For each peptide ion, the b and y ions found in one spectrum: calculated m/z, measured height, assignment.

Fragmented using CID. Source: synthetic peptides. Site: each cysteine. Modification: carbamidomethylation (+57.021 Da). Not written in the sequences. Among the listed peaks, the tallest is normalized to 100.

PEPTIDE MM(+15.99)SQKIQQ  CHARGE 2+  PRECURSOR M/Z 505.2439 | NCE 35
147.076	8	y1
258.661	4	y4^2+
275.135	15	y2
279.083	35	b2
366.115	3	b3
388.219	7	y3
432.209	22	b7^2+
439.724	29	y7^2+
494.174	15	b4
516.314	12	y4
622.269	11	b5
644.373	10	y5
731.405	100	y6
735.353	43	b6
863.411	79	b7
878.440	5	y7

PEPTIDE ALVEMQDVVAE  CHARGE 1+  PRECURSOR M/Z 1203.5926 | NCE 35
413.239	1	b4
544.280	2	b5
672.339	3	b6
787.365	11	b7
886.434	60	b8
985.502	100	b9
1056.539	59	b10

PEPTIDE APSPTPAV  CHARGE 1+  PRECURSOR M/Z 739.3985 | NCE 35
256.129	5	b3
286.176	84	y3
353.182	4	b4
387.224	8	y4
454.230	74	b5
484.277	100	y5
551.282	3	b6
571.309	36	y6
622.320	52	b7
668.361	12	y7

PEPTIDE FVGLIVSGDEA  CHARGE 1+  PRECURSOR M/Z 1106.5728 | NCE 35
417.250	3	b4
478.178	3	y5
530.334	8	b5
577.246	10	y6
629.402	24	b6
690.330	6	y7
716.434	7	b7
773.456	6	b8
803.415	3	y8
860.436	8	y9
888.483	32	b9
1017.525	100	b10

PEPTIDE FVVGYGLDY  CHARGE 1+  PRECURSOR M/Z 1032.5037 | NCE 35
403.234	1	b4
410.192	2	y3
467.214	12	y4
566.297	18	b5
623.319	10	b6
630.277	11	y5
687.298	41	y6
736.403	43	b7
786.367	67	y7
851.430	100	b8
885.435	3	y8

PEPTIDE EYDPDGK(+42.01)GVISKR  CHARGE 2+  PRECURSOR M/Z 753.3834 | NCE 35
390.246	6	y3
408.140	1	b3
443.777	13	y8^2+
501.291	1	y9^2+
503.330	6	y4
549.817	100	y10^2+
602.398	2	y5
607.330	8	y11^2+
620.220	3	b5
659.420	11	y6
688.862	6	y12^2+
829.525	3	y7
847.347	3	b7
886.547	19	y8
1001.574	1	y9
1003.437	2	b9
1098.627	9	y10
1116.521	3	b10
1213.654	1	y11

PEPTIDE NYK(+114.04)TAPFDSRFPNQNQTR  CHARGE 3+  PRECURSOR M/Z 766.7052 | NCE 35
278.114	1	b2
429.215	2	y7^2+
502.749	8	y8^2+
518.268	1	y4
520.251	19	b3
580.800	1	y9^2+
621.299	7	b4
624.316	69	y10^2+
646.327	1	y5
647.812	1	b10^2+
681.829	4	y11^2+
692.336	10	b5
721.347	2	b11^2+
755.363	13	y12^2+
803.890	58	y13^2+
839.408	31	y14^2+
857.422	4	y7
889.932	61	y15^2+
890.924	100	b14^2+
1004.491	2	y8
1011.001	46	y16^2+
1011.974	13	b16^2+
1051.484	5	b8
1062.498	2	b17^2+
1092.533	2	y17^2+

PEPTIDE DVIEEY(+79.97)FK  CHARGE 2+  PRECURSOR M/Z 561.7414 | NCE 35
215.103	40	b2
294.181	5	y2
328.187	26	b3
454.694	97	y6^2+
457.229	14	b4
504.228	5	y7^2+
537.211	16	y3
586.272	6	b5
666.253	34	y4
795.296	81	y5
829.302	3	b6
908.380	100	y6
976.370	10	b7

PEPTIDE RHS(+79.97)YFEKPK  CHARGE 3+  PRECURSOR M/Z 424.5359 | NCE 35
147.113	2	y1
186.634	1	y3^2+
244.166	3	y2
294.167	11	b2
312.618	2	b4^2+
324.689	5	y5^2+
372.261	14	y3
386.152	100	b5^2+
406.221	27	y6^2+
450.674	4	b6^2+
489.720	8	y7^2+
501.303	8	y4
514.721	5	b7^2+
558.250	2	y8^2+
563.247	3	b8^2+
648.372	4	y5
811.435	2	y6

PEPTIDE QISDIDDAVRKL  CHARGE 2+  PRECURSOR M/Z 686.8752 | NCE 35
242.150	7	b2
260.197	10	y2
329.182	3	b3
351.219	2	y6^2+
408.732	16	y7^2+
416.298	29	y3
444.209	13	b4
465.274	50	y8^2+
515.366	12	y4
522.788	8	y9^2+
557.293	16	b5
566.304	49	y10^2+
586.404	87	y5
621.328	44	b11^2+
622.846	22	y11^2+
672.320	27	b6
701.430	100	y6
787.347	21	b7
816.457	69	y7
858.384	2	b8
929.541	49	y8
957.452	3	b9
1044.568	12	y9
1113.553	11	b10
1131.600	72	y10

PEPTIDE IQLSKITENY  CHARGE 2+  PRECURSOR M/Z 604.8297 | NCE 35
182.081	16	y1
242.150	13	b2
285.684	1	b5^2+
296.124	11	y2
355.234	5	b3
425.167	5	y3
442.266	4	b4
457.271	21	b8^2+
484.258	3	y8^2+
514.293	100	b9^2+
526.214	5	y4
548.288	9	y9^2+
570.361	4	b5
639.298	3	y5
683.445	7	b6
767.393	4	y6
784.493	5	b7
854.425	12	y7
913.535	43	b8
967.509	32	y8
1027.578	36	b9